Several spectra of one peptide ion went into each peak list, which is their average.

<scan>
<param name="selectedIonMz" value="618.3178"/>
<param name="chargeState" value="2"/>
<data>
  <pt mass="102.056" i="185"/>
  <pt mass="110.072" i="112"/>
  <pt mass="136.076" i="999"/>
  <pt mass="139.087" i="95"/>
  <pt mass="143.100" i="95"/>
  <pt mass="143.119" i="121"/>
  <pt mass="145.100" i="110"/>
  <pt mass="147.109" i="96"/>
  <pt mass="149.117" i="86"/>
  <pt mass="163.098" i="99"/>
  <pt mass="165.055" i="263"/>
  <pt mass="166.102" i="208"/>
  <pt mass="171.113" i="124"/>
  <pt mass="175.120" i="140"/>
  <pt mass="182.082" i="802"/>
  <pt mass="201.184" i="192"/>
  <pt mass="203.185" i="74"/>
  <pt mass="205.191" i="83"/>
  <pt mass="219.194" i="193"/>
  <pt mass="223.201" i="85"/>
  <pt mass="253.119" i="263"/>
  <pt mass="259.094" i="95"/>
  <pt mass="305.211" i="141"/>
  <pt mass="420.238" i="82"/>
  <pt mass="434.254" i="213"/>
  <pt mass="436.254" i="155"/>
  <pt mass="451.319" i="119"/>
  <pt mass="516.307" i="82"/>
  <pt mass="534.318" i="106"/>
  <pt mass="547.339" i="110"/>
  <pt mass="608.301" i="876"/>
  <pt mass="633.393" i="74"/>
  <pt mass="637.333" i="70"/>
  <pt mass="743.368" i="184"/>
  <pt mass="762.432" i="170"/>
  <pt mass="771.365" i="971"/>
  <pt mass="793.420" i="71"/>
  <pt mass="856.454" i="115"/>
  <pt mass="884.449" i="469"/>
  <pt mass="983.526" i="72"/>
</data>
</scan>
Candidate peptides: {"[+304.2054]-MGDYIVAY": "confident"}
Modifications: an iTRAQ 8-plex tag on the N-terminus
Elemental formula: C50[13C]7H86N11[15N]O16S
Calculated mass: 1234.6211 Da
Matched intensity: 62%
Cleavages seen: 7 of 7
Protein: Quinoprotein glucose dehydrogenase (gcd, P15877)
Protein's organism: Escherichia coli
Annotation: 136.076 imm. Y; 143.119 internal VA-CO; 171.113 internal VA; 182.082 y(1); 253.119 y(2); 305.211 whole tag; 436.254 b(1); 608.301 b(3); 743.368 y(6); 771.365 b(4); 856.454 a(5); 884.449 b(5); 983.526 b(6)

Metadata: The sample material stems from Escherichia coli. Fragmented using HCD.